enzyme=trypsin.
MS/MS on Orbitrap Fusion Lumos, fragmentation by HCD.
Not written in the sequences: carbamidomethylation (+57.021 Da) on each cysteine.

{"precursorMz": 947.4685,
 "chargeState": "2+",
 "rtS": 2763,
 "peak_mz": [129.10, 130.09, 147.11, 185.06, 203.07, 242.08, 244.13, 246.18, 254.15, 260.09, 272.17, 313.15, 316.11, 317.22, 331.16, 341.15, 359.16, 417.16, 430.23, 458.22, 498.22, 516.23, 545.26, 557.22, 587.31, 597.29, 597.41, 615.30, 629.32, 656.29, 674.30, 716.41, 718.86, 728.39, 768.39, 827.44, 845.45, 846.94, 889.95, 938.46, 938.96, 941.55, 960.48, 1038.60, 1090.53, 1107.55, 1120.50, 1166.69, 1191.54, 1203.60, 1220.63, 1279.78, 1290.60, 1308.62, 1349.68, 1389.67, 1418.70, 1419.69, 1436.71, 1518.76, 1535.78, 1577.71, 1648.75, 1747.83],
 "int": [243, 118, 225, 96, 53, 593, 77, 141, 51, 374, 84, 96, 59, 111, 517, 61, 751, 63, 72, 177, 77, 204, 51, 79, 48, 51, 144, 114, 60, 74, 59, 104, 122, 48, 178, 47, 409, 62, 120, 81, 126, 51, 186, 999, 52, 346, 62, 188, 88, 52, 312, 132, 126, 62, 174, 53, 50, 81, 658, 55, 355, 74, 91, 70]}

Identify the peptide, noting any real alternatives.
DSGVVSELFDERNEAVK (confidence 99%)

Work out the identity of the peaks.
129.10 y_1-H2O
130.09 y_1-NH3
147.11 y_1
185.06 b_2-H2O
203.07 b_2
242.08 b_3-H2O
244.13 int(SGV)
246.18 y_2
260.09 b_3
317.22 y_3
331.16 a_4
341.15 b_4-H2O
359.16 b_4
430.23 a_5
458.22 b_5
545.26 b_6
656.29 b_7-H2O
674.30 b_7
716.41 y_6
718.86 y_12 2+
768.39 y_13 2+
827.44 y_7-H2O
845.45 y_7
889.95 y_16 2+
938.46 prec-H2O 2+
938.96 prec-NH3 2+
960.48 y_8
1090.53 y_9-NH3
1107.55 y_9
1203.60 y_10-NH3
1220.63 y_10
1349.68 y_11
1418.70 y_12-H2O
1419.69 y_12-NH3
1436.71 y_12
1518.76 y_13-NH3
1535.78 y_13
1577.71 b_14
1648.75 b_15
1747.83 b_16